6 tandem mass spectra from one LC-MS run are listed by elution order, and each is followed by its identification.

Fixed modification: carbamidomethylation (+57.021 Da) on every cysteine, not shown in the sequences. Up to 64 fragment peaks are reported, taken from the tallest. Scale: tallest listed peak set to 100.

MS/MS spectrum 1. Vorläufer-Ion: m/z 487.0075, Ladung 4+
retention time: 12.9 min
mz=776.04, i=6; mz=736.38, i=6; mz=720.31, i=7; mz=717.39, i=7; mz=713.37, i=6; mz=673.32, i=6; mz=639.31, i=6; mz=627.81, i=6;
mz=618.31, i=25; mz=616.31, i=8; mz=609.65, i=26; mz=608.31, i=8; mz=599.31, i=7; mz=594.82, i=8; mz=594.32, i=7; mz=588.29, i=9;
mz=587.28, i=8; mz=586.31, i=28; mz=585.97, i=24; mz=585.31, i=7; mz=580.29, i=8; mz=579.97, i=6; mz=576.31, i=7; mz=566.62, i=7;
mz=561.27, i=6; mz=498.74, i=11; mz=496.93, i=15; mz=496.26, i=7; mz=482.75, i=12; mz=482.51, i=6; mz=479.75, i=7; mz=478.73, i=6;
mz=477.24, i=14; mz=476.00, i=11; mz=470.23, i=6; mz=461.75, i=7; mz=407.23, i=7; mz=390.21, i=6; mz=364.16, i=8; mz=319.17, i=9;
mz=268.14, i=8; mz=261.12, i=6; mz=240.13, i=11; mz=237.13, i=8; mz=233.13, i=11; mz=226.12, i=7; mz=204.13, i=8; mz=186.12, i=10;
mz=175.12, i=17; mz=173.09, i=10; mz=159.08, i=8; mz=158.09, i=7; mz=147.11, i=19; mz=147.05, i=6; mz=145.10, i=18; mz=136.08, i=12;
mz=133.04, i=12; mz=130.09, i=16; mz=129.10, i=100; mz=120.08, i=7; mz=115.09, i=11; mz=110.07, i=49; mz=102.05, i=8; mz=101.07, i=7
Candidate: TAQRPRPFSSSPRSASGR
Estimated confidence: high
Assigned peaks:
m/z 175.12: y1+
m/z 319.17: y3+
m/z 390.21: y4+
m/z 477.24: y5+
m/z 496.26: y10++
m/z 618.31: y12++
m/z 496.93: y14+++
m/z 461.75: y17++++
m/z 173.09: b2+
m/z 608.31: b11++
m/z 158.09: y1-NH3+
m/z 616.31: y6-NH3+
m/z 713.37: y7-NH3+
m/z 561.27: y11-NH3++
m/z 736.38: y14-NH3++
m/z 599.31: b11-H2O++
m/z 145.10: a2+
m/z 482.51: parent-H2O++++
m/z 482.75: parent-NH3++++
m/z 101.07: imm. Q
m/z 120.08: imm. F

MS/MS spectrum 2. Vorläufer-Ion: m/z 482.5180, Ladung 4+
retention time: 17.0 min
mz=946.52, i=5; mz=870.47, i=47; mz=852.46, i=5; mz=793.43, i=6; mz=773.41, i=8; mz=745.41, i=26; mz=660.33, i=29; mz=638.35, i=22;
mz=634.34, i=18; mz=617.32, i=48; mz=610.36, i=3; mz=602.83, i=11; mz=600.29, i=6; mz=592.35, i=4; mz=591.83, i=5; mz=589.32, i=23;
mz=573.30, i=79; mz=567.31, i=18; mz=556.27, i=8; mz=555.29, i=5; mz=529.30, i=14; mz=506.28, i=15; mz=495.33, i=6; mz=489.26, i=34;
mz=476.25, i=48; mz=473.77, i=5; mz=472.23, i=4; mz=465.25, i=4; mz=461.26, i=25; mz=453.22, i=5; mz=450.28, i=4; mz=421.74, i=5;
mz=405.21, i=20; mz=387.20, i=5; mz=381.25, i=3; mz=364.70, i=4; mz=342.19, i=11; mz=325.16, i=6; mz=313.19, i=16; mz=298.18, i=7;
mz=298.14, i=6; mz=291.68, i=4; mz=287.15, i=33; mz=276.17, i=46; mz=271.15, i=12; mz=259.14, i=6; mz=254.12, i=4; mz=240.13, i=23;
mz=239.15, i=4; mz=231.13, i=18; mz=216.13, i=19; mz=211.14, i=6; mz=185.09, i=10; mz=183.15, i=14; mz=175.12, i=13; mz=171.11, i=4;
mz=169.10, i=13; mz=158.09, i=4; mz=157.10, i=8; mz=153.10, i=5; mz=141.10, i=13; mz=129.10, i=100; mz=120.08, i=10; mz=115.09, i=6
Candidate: GGRAFQKPSKPLSPAETR
Estimated confidence: high
Assigned peaks:
m/z 175.12: y1+
m/z 276.17: y2+
m/z 405.21: y3+
m/z 476.25: y4+
m/z 573.30: y5+
m/z 287.15: y5++
m/z 660.33: y6+
m/z 773.41: y7+
m/z 870.47: y8+
m/z 591.83: y11++
m/z 271.15: b3+
m/z 342.19: b4+
m/z 489.26: b5+
m/z 617.32: b6+
m/z 745.41: b7+
m/z 421.74: b8++
m/z 465.25: b9++
m/z 529.30: b10++
m/z 158.09: y1-NH3+
m/z 259.14: y2-NH3+
m/z 387.20: y3-H2O+
m/z 555.29: y5-H2O+
m/z 556.27: y5-NH3+
m/z 852.46: y8-H2O+
m/z 254.12: b3-NH3+
m/z 325.16: b4-NH3+
m/z 472.23: b5-NH3+
m/z 600.29: b6-NH3+
m/z 364.70: b7-NH3++
m/z 461.26: a5+
m/z 589.32: a6+
m/z 141.10: internal PA-CO
m/z 157.10: internal PS-CO
m/z 169.10: internal PA
m/z 183.15: internal PL-CO
m/z 185.09: internal PS
m/z 211.14: internal PL
m/z 216.13: internal SK
m/z 298.14: internal PAE
m/z 298.18: internal PLS
m/z 313.19: internal KPS
m/z 610.36: internal PSKPLS
m/z 120.08: imm. F

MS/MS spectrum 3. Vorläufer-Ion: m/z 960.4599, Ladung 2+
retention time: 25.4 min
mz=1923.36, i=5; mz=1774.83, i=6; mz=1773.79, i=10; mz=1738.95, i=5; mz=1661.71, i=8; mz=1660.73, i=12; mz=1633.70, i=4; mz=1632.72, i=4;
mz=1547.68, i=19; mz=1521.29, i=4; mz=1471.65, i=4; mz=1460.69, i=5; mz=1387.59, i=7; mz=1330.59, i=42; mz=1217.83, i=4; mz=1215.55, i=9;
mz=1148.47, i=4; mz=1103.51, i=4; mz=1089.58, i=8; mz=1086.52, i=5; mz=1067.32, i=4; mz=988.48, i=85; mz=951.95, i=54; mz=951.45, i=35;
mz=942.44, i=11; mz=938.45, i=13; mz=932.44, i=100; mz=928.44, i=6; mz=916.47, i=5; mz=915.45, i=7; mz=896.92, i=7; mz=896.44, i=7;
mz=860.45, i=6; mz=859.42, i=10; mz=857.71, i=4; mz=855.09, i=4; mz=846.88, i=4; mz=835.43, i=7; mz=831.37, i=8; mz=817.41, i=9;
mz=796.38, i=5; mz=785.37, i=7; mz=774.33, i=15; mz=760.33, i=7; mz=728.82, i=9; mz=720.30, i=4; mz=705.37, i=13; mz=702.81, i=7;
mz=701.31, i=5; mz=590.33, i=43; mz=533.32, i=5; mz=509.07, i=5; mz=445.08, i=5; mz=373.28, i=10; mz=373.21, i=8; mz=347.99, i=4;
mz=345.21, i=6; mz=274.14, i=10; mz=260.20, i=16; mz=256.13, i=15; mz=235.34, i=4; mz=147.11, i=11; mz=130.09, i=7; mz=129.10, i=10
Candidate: TTAVSSNRDPGEDGCLLK
Estimated confidence: high
Assigned peaks:
m/z 147.11: y1+
m/z 260.20: y2+
m/z 373.28: y3+
m/z 533.32: y4+
m/z 590.33: y5+
m/z 705.37: y6+
m/z 988.48: y9+
m/z 1103.51: y10+
m/z 1460.69: y13+
m/z 859.42: y16++
m/z 274.14: b3+
m/z 373.21: b4+
m/z 817.41: b8+
m/z 932.44: b9+
m/z 1086.52: b11+
m/z 1215.55: b12+
m/z 1330.59: b13+
m/z 1387.59: b14+
m/z 774.33: b15++
m/z 1660.73: b16+
m/z 1773.79: b17+
m/z 129.10: y1-H2O+
m/z 130.09: y1-NH3+
m/z 256.13: b3-H2O+
m/z 345.21: a4+
m/z 1632.72: a16+
m/z 951.45: parent-H2O++
m/z 951.95: parent-NH3++

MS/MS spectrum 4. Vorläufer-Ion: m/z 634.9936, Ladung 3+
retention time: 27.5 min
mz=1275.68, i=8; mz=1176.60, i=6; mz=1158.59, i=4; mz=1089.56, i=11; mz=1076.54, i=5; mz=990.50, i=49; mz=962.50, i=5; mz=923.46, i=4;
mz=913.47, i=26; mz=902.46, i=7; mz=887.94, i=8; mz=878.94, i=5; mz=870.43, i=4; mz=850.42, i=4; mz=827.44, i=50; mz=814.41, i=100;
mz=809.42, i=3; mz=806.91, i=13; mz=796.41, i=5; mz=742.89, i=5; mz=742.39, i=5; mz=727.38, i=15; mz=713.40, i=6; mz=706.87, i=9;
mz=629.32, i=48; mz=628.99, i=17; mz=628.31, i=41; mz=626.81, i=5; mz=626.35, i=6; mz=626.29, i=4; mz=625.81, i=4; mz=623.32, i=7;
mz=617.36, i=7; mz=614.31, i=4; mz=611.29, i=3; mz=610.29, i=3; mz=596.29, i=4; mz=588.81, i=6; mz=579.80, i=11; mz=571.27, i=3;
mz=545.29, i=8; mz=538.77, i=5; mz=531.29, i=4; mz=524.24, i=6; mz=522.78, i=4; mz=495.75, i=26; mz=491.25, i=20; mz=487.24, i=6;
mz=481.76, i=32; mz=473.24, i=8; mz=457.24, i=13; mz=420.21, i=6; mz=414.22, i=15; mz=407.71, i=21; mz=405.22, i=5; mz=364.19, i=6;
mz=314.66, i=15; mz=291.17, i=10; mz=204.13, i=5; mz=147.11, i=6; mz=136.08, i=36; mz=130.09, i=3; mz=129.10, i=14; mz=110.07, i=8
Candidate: VGERALSNYVSVHAESGK
Estimated confidence: high
Assigned peaks:
m/z 147.11: y1+
m/z 204.13: y2+
m/z 291.17: y3+
m/z 420.21: y4+
m/z 491.25: y5+
m/z 628.31: y6+
m/z 314.66: y6++
m/z 727.38: y7+
m/z 364.19: y7++
m/z 814.41: y8+
m/z 407.71: y8++
m/z 913.47: y9+
m/z 457.24: y9++
m/z 1076.54: y10+
m/z 538.77: y10++
m/z 809.42: y15++
m/z 902.46: y17++
m/z 713.40: b7+
m/z 827.44: b8+
m/z 414.22: b8++
m/z 990.50: b9+
m/z 495.75: b9++
m/z 1089.56: b10+
m/z 545.29: b10++
m/z 1176.60: b11+
m/z 588.81: b11++
m/z 1275.68: b12+
m/z 706.87: b13++
m/z 742.39: b14++
m/z 806.91: b15++
m/z 850.42: b16++
m/z 878.94: b17++
m/z 130.09: y1-NH3+
m/z 473.24: y5-H2O+
m/z 610.29: y6-H2O+
m/z 611.29: y6-NH3+
m/z 405.22: b8-H2O++
m/z 487.24: b9-NH3++
m/z 1158.59: b11-H2O+
m/z 579.80: b11-H2O++
m/z 870.43: b17-NH3++
m/z 129.10: a2+
m/z 962.50: a9+
m/z 628.99: parent-H2O+++
m/z 629.32: parent-NH3+++
m/z 110.07: imm. H
m/z 136.08: imm. Y
m/z 742.89: b14++ iso1

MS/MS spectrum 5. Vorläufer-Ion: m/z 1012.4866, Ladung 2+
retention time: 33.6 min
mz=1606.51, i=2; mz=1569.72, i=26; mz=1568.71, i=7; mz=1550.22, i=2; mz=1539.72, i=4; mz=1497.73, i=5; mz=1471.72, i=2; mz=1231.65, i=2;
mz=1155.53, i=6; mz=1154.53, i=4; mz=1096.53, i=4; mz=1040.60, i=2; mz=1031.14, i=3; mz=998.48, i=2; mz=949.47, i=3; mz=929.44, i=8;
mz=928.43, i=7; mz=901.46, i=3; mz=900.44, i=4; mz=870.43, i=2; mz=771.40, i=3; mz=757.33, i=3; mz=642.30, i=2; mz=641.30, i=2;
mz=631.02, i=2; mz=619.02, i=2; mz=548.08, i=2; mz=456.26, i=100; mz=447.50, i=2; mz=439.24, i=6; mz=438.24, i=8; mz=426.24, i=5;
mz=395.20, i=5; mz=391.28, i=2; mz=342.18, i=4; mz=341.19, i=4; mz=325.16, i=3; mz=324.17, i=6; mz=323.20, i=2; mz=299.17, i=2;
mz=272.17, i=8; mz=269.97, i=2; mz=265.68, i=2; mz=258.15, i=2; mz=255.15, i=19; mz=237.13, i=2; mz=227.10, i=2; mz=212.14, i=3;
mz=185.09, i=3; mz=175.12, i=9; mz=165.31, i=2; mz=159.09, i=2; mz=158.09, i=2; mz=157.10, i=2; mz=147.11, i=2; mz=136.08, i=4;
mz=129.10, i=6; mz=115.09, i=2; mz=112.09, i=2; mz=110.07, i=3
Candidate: SPRAVGCAEPEIWDPSPR
Estimated confidence: fairly high
Assigned peaks:
m/z 175.12: y1+
m/z 272.17: y2+
m/z 456.26: y4+
m/z 870.43: y7+
m/z 1096.53: y9+
m/z 757.33: y13++
m/z 185.09: b2+
m/z 341.19: b3+
m/z 928.43: b9+
m/z 1154.53: b11+
m/z 1568.71: b14+
m/z 158.09: y1-NH3+
m/z 255.15: y2-NH3+
m/z 342.18: y3-NH3+
m/z 438.24: y4-H2O+
m/z 439.24: y4-NH3+
m/z 324.17: b3-NH3+
m/z 395.20: b4-NH3+
m/z 157.10: a2+
m/z 227.10: internal EP
m/z 112.09: imm. R-NH3
m/z 159.09: imm. W
m/z 1155.53: b11+ iso1

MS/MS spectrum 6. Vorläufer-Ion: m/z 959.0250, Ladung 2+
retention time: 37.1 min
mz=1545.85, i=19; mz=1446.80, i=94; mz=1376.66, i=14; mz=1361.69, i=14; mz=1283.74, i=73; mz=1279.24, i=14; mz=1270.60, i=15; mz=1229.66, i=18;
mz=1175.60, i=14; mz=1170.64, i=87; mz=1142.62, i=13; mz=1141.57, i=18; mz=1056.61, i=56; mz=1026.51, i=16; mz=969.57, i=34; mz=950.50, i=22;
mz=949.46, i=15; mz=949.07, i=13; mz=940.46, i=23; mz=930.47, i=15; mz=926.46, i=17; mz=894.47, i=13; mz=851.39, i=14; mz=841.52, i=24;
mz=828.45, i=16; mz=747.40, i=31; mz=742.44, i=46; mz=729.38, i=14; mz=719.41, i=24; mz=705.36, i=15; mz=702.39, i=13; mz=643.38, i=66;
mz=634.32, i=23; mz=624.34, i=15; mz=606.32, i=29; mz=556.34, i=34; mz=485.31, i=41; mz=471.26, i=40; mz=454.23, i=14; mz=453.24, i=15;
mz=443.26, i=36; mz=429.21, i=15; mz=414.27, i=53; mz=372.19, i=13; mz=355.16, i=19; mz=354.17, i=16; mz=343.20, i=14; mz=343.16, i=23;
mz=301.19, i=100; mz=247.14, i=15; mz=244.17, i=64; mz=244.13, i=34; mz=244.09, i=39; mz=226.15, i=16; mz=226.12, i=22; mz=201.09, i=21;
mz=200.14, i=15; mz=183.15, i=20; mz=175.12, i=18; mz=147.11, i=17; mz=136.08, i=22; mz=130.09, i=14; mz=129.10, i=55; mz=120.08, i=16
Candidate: KDQVYLNSQVVSAAIGPK
Estimated confidence: high
Assigned peaks:
m/z 147.11: y1+
m/z 244.17: y2+
m/z 301.19: y3+
m/z 414.27: y4+
m/z 485.31: y5+
m/z 556.34: y6+
m/z 643.38: y7+
m/z 742.44: y8+
m/z 841.52: y9+
m/z 969.57: y10+
m/z 1056.61: y11+
m/z 1170.64: y12+
m/z 1283.74: y13+
m/z 1446.80: y14+
m/z 1545.85: y15+
m/z 244.13: b2+
m/z 372.19: b3+
m/z 471.26: b4+
m/z 634.32: b5+
m/z 747.40: b6+
m/z 1175.60: b10+
m/z 1361.69: b12+
m/z 129.10: y1-H2O+
m/z 130.09: y1-NH3+
m/z 226.15: y2-H2O+
m/z 226.12: b2-H2O+
m/z 354.17: b3-H2O+
m/z 355.16: b3-NH3+
m/z 453.24: b4-H2O+
m/z 454.23: b4-NH3+
m/z 729.38: b6-H2O+
m/z 930.47: b8-H2O+
m/z 828.45: b16-H2O++
m/z 443.26: a4+
m/z 606.32: a5+
m/z 719.41: a6+
m/z 950.50: parent-NH3++
m/z 244.09: internal DQ
m/z 343.16: internal DQV
m/z 429.21: internal NSQV
m/z 136.08: imm. Y

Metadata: Recorded for this sample: run type: standard. Fragmentation was done with HCD. The sample consists of synthetic peptides.